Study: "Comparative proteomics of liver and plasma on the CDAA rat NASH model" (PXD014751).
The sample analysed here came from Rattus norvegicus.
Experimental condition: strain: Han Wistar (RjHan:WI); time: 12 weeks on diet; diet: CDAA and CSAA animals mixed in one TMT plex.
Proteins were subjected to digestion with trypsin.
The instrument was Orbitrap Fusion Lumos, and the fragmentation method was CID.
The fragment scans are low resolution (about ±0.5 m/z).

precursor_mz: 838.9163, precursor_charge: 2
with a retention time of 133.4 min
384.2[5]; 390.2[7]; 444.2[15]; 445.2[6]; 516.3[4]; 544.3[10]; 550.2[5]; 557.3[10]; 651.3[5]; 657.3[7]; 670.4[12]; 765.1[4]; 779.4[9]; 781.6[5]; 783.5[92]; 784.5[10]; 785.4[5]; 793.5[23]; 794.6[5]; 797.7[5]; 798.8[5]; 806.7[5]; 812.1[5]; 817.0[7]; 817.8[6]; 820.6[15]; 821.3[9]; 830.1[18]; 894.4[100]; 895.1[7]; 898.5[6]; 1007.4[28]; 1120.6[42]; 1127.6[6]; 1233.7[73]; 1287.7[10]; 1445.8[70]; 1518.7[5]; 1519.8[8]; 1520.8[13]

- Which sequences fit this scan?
  [TMT6plex]-C[Carbamidomethyl]C[Carbamidomethyl]TQDILLPDGR (firm, 99%)

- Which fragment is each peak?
  b1 at 390.2, y4 at 444.2, y4 M+1 at 445.2, b2 at 550.2, y5 at 557.3, b3 at 651.3, y6 at 670.4, b4 at 779.4, y7 at 783.5, y7 M+1 at 784.5, prec-H2O²⁺ at 830.1, b5 at 894.4, y8 at 898.5, b6 at 1007.4, b7 at 1120.6, y10 at 1127.6, b8 at 1233.7, y11 at 1287.7, b10 at 1445.8

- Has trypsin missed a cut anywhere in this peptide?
  The peptide contains none.

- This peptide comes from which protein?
  Cytochrome P450 4F1 (Cyp4f1, P33274), residues 401 to 412.

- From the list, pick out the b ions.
  b1, b2, b3, b4, b5, b6, b7, b8 and b10.